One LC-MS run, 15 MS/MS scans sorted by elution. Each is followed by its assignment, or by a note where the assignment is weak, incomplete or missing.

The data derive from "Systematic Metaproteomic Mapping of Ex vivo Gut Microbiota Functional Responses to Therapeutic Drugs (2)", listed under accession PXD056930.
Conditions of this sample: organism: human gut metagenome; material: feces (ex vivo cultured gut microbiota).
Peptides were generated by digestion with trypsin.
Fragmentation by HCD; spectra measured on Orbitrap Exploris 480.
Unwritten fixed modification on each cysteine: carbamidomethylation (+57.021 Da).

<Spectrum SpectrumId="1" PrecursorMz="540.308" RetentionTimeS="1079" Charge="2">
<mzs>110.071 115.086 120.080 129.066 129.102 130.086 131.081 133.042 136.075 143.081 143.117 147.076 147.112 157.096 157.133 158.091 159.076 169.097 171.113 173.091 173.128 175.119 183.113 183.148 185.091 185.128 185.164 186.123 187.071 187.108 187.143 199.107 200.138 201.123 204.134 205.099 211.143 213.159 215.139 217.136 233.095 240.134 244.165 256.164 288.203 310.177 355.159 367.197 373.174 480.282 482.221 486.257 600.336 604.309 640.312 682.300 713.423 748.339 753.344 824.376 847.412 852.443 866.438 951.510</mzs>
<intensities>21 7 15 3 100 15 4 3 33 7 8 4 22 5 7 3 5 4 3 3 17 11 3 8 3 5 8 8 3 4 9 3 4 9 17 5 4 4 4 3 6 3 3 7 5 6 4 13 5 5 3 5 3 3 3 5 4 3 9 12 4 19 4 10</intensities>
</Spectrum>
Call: KVGDTVLYGK (almost certain)
Chemical formula: C49H82N12O15 | Matched intensity: 47% | Stretches of unproven order: G3-V6
Fragment ions:
y1: 147.112
y2: 204.134
y3: 367.197
y4: 480.282
y8: 852.443
y9: 951.510
b6: 600.336
b7: 713.423
y1-H2O: 129.102
y1-NH3: 130.086
y2-H2O: 186.123
y2-NH3: 187.108
b2-NH3: 211.143
int VGDT: 373.174
imm(Y): 136.075

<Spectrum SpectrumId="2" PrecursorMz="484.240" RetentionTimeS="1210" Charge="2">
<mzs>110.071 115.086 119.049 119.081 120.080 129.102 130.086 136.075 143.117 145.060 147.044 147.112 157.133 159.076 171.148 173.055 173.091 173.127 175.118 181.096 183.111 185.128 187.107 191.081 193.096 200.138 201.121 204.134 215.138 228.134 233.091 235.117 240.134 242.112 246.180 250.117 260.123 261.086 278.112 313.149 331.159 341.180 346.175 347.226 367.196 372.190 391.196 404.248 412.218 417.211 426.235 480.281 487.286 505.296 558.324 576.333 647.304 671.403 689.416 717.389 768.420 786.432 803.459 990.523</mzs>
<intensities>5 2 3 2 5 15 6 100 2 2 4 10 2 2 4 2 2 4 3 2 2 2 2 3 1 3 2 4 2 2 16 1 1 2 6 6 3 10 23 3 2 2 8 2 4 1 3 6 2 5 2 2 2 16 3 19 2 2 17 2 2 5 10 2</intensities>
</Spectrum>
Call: N[Deamidated]GDTVLYGK (more likely than not)
Fragment ions:
y1: 147.112
y2: 204.134
y3: 367.196
y4: 480.281
b2: 173.055
y1-H2O: 129.102
y1-NH3: 130.086
y2-NH3: 187.107
a2: 145.060
imm(Y): 136.075

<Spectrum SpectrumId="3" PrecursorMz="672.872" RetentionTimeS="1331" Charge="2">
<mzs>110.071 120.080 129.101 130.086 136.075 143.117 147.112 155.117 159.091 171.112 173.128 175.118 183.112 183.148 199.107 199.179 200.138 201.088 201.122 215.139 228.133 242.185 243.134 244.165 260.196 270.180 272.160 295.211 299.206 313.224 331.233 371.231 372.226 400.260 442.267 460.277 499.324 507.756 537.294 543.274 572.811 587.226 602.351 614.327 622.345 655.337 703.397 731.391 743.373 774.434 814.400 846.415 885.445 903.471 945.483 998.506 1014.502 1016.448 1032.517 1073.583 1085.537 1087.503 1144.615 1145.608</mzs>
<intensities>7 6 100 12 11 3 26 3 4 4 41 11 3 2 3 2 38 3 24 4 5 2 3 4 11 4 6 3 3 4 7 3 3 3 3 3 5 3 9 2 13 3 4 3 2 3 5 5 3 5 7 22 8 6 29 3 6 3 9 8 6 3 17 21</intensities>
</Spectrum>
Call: no reliable match

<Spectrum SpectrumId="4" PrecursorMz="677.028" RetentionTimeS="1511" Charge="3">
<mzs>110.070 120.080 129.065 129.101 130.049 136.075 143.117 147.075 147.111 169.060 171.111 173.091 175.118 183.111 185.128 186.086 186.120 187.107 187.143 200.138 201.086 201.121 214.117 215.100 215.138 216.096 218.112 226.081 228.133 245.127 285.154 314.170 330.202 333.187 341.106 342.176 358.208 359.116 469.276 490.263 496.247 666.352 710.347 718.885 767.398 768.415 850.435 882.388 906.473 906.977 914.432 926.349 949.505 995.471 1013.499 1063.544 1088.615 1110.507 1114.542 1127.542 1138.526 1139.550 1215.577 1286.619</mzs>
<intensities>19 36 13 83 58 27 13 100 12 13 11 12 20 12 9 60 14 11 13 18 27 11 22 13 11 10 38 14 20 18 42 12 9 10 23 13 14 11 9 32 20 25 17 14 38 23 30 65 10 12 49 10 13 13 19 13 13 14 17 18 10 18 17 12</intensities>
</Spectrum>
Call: GQVLAKPGTVHPHNVFEAQ (highly likely)
Chemical formula: C91H141N27O26 | Matched intensity: 35% | Stretches of unproven order: G1-Q2, L4-A5, K6-H11, P12-N14, F16-E17
Fragment ions:
y1: 147.075
y2: 218.112
b2: 186.086
b3: 285.154
b5: 469.276
b11: 1088.615
b14++: 718.885
b15++: 768.415
b17++: 906.473
y1-H2O: 129.065
y1-NH3: 130.049
y2-NH3: 201.086
b2-NH3: 169.060
imm(H): 110.070
imm(F): 120.080
b17++ 13C: 906.977

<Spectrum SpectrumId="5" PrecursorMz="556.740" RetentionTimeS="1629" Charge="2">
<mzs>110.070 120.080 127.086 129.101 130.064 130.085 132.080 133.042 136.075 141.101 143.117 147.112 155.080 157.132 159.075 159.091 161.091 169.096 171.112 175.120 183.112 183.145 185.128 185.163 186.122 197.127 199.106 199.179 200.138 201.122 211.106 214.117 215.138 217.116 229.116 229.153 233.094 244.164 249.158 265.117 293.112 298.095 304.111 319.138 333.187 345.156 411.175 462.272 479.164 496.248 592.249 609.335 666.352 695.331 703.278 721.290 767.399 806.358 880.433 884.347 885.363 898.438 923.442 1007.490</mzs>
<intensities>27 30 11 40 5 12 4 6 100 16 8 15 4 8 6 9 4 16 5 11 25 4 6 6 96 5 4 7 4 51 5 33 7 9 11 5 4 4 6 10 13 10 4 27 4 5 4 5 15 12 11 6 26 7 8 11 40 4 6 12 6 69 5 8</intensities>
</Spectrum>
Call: EVYEICHY (highly likely)
Chemical formula: C50H69N11O16S | Matched intensity: 30% | Stretches of unproven order: E1-V2, H7-Y8
Fragment ions:
y2: 319.138
y3: 479.164
y4: 592.249
y5: 721.290
y6: 884.347
b2: 229.116
y5-H2O: 703.278
b2-H2O: 211.106
a2: 201.122
int ICH: 411.175
imm(H): 110.070
imm(C(cam)): 133.042
imm(Y): 136.075

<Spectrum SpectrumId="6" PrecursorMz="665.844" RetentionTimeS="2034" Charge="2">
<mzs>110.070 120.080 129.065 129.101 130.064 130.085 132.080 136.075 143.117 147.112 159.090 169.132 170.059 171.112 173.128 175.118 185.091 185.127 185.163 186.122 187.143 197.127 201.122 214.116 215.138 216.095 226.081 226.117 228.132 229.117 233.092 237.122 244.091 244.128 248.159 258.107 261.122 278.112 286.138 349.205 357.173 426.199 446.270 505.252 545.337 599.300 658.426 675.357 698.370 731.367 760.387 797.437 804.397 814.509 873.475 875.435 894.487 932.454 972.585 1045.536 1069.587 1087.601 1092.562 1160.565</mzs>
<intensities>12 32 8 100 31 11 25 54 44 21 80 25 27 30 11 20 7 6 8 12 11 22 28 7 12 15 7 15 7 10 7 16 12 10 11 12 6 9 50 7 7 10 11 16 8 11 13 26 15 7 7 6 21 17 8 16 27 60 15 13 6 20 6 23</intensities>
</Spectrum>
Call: AVDLGAEGIGLCR (almost certain)
Chemical formula: C55H95N17O19S | Matched intensity: 29% | Stretches of unproven order: A1-V2, G8-I9, G10-C12
Fragment ions:
y1: 175.118
y4: 505.252
y6: 675.357
y7: 804.397
y8: 875.435
y9: 932.454
y10: 1045.536
y11: 1160.565
b2: 171.112
b3: 286.138
a2: 143.117
int GIG: 228.132
int GAE: 258.107
int DLGA: 357.173

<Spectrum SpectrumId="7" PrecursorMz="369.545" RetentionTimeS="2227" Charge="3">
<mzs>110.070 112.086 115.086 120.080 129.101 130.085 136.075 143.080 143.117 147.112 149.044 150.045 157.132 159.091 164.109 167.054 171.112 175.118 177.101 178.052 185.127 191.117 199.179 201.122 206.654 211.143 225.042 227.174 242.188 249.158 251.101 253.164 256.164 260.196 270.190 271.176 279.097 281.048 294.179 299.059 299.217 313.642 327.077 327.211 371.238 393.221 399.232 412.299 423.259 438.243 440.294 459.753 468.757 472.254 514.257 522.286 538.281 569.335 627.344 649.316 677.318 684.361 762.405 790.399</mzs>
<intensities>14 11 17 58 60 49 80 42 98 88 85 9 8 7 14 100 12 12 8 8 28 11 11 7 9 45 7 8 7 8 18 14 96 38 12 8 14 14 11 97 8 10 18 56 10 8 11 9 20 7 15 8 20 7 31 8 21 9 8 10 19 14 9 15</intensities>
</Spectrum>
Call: GLRLEDYLK (almost certain)
Chemical formula: C50H83N13O15 | Matched intensity: 43% | Stretches of unproven order: G1-L2
Fragment ions:
y1: 147.112
y2: 260.196
y3: 423.259
y4: 538.281
y7++: 468.757
b2: 171.112
b3: 327.211
b3++: 164.109
b4: 440.294
b5: 569.335
b6: 684.361
y1-H2O: 129.101
y1-NH3: 130.085
y5-H2O: 649.316
y7-H2O++: 459.753
a2: 143.117
a3: 299.217
a4: 412.299
int RLE: 399.232
int RLED: 514.257
imm(R-NH3): 112.086
imm(Y): 136.075

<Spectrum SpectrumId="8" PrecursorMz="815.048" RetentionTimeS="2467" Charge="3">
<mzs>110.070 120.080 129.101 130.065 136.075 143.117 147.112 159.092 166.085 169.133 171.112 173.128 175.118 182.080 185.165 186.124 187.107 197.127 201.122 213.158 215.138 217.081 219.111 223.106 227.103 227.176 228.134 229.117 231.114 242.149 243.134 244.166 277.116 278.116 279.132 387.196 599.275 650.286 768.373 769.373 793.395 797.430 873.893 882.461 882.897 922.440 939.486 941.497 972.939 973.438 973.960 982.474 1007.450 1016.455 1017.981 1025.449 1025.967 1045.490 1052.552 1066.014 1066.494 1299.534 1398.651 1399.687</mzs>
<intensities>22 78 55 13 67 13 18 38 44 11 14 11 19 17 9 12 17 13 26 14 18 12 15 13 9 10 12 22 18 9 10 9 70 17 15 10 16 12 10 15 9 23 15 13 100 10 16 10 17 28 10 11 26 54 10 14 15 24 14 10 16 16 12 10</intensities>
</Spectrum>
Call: ETRPDLGLGICGEHGGDPTSVEF (highly likely)
Chemical formula: C103H159N29O38S | Matched intensity: 51% | Stretches of unproven order: E1-R3, P4-D5, L6-G7, C11-E13, G15-D17, P18-S20, V21-E22
Fragment ions:
y1: 166.085
b3: 387.196
b5: 599.275
b7: 769.373
b8: 882.461
b9: 939.486
b10: 1052.552
b13: 1398.651
b14++: 768.373
b17++: 882.897
b20++: 1025.449
y2-H2O: 277.116
b17-H2O++: 873.893
b19-H2O++: 972.939
b19-NH3++: 973.438
b20-H2O++: 1016.455
b21-NH3++: 1066.494
int LG-CO: 143.117
int LG: 171.112
int SV: 187.107
int DL-CO: 201.122
int GLG: 228.134
int DL: 229.117
imm(H): 110.070
imm(F): 120.080

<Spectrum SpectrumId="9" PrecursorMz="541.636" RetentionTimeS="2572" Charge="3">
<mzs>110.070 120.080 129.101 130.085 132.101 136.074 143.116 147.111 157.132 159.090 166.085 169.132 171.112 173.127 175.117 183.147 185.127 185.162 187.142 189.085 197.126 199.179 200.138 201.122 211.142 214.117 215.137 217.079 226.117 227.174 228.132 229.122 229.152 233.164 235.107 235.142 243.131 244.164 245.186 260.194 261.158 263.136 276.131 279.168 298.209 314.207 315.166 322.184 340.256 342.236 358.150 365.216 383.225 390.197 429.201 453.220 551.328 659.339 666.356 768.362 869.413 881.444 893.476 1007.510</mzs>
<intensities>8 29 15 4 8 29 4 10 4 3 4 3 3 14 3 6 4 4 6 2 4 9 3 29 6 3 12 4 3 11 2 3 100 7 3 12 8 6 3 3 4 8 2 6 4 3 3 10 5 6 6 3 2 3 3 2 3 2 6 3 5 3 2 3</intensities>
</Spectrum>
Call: LEFIINN[Deamidated]NIGIHPK (about even); or LEFIINNN[Deamidated]IGIHPK (less likely)
Fragment ions under the best match:
y1: 147.111
y2: 244.164
y5: 551.328
y8: 893.476
y9: 1007.510
b2: 243.131
b3: 390.197
y1-H2O: 129.101
y1-NH3: 130.085
a2: 215.137
imm(H): 110.070
imm(F): 120.080

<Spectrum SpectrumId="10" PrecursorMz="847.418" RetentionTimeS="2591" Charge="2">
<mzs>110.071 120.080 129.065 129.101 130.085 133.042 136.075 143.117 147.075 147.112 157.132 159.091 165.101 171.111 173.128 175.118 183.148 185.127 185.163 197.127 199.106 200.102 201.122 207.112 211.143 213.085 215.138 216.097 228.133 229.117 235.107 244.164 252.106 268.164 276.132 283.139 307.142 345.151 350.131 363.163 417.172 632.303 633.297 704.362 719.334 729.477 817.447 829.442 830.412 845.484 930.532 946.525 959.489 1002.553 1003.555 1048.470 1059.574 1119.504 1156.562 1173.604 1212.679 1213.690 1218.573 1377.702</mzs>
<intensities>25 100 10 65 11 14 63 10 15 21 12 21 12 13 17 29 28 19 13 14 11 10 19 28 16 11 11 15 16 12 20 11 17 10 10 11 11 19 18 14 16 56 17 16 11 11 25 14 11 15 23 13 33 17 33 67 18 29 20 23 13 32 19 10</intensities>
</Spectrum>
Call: GASFIVAPGFDPEVCK (almost certain)
Chemical formula: C77H116N18O23S | Matched intensity: 36% | Stretches of unproven order: G1-A2, P8-D11, P12-V14
Fragment ions:
y1: 147.112
y2: 307.142
y5: 632.303
y9: 1048.470
y10: 1119.504
y11: 1218.573
b2: 129.065
b3: 216.097
b4: 363.163
y1-H2O: 129.101
y1-NH3: 130.085
b4-H2O: 345.151
int VAP: 268.164
int PGFD: 417.172
imm(F): 120.080
imm(C(cam)): 133.042

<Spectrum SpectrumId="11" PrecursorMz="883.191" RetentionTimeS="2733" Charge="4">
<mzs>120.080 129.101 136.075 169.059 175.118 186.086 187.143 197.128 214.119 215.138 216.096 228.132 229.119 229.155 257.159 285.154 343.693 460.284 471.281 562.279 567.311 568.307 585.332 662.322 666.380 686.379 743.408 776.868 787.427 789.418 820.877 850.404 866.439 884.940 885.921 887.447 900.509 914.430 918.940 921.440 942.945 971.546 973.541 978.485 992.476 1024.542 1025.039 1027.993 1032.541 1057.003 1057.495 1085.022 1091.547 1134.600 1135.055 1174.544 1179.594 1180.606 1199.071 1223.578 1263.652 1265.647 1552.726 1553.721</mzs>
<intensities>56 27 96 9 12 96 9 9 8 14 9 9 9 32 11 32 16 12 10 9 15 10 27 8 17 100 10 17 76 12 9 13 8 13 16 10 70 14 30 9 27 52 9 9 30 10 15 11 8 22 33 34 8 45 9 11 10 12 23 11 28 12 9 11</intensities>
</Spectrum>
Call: SN[Deamidated]VPGGVSTKDHDTGVSPVFAGGVEYAITPEIATR (highly likely)
Chemical formula: C154H241N41O54 | Matched intensity: 55% | Stretches of unproven order: S1-V16, S17-V24, P30-E31, I32-T34
Fragment ions:
y1: 175.118
y4: 460.284
y6: 686.379
y6++: 343.693
y7: 787.427
y8: 900.509
y9: 971.546
y10: 1134.600
y11: 1263.652
b16: 1552.726
b16++: 776.868
int AGG: 186.086
int IT-CO: 187.143
int VP: 197.128
int GGV: 214.119
int IT: 215.138
int VE: 229.119
int AGGV: 285.154
imm(F): 120.080
imm(Y): 136.075
b16 13C: 1553.721

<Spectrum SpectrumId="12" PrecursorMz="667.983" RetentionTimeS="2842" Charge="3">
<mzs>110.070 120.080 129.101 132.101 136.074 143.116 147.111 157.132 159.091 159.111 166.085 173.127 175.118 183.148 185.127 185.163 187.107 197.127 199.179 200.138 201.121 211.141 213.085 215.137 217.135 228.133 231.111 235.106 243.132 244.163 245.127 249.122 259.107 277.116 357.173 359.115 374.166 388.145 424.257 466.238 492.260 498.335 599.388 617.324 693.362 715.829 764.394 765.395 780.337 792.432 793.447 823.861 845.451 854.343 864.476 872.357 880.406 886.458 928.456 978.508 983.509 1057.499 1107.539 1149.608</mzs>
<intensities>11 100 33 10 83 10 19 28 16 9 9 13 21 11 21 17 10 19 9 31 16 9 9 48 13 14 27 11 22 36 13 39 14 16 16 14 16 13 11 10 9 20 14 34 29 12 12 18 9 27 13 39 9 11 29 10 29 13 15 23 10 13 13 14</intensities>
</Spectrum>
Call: ELLSEYDFPGDDTPIIR plus a sodium ion in place of a proton (+21.982 Da), site not determined (highly likely)
Fragment ions:
y1: 175.118
y4: 498.335
y5: 599.388
y8: 886.458
y9: 983.509
y9++: 492.260
y12++: 715.829
y13++: 780.337
y14++: 823.861
y15++: 880.406
b2: 243.132
b7: 872.357
b7-H2O: 854.343
a2: 215.137
imm(F): 120.080
imm(Y): 136.074

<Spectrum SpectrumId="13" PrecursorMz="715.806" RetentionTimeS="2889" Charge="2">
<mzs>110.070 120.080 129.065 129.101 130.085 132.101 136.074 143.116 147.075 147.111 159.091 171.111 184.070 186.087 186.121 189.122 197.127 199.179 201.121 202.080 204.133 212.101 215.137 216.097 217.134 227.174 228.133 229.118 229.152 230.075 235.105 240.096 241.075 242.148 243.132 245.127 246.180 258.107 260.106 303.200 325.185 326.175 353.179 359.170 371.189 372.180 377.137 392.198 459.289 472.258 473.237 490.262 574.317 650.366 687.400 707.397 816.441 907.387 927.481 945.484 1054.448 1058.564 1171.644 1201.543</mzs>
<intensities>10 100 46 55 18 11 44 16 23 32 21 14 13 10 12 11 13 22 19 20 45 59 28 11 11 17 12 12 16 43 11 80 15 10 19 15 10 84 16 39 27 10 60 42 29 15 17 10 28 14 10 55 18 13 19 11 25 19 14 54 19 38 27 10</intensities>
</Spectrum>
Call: NDFFDNDWMVK (highly likely)
Chemical formula: C65H87N15O20S | Matched intensity: 23% | Stretches of unproven order: N1-D2, D5-M9
Fragment ions:
y1: 147.111
y2: 246.180
y7: 907.387
y8: 1054.448
y9: 1201.543
b2: 230.075
b3: 377.137
y1-H2O: 129.101
y1-NH3: 130.085
y2-NH3: 229.152
a2: 202.080
imm(F): 120.080
imm(W): 159.091

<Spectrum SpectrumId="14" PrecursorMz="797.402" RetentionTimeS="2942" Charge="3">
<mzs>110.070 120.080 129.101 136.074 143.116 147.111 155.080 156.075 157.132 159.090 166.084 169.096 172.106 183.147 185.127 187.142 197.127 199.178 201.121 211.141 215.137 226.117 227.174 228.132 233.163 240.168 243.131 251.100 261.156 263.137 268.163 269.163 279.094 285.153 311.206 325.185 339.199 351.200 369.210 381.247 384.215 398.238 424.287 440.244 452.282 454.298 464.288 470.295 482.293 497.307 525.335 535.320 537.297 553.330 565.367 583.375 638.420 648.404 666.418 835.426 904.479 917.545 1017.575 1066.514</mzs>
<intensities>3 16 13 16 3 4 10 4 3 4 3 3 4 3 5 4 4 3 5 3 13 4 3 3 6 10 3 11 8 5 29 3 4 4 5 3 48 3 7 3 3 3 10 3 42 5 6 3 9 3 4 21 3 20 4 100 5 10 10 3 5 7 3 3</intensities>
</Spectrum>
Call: no confident match

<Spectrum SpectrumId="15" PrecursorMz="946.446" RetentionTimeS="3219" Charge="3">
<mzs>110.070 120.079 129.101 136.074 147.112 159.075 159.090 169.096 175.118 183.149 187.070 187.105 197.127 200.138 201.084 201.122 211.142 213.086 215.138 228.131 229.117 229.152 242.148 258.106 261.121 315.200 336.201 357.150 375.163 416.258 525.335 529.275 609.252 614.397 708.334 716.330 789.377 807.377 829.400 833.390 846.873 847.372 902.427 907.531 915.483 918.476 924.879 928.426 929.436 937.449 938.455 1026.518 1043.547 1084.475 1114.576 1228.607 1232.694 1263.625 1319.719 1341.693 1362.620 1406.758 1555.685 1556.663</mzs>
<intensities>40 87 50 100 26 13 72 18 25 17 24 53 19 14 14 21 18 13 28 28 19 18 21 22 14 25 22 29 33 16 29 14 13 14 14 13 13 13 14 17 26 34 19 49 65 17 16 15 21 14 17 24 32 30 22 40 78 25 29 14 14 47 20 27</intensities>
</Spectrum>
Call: DAGNGEDLFN[Deamidated]GEYLINAQGEDVVAGIR (about even); or DAGN[Deamidated]GEDLFNGEYLINAQGEDVVAGIR (about even)
Fragment ions under the best match:
y1: 175.118
y4: 416.258
y6: 614.397
y9: 915.483
y10: 1043.547
y11: 1114.576
y13: 1341.693
b2: 187.070
y10-NH3: 1026.518
a2: 159.075
int VAG: 228.131
int AGI: 242.148
imm(F): 120.079
imm(Y): 136.074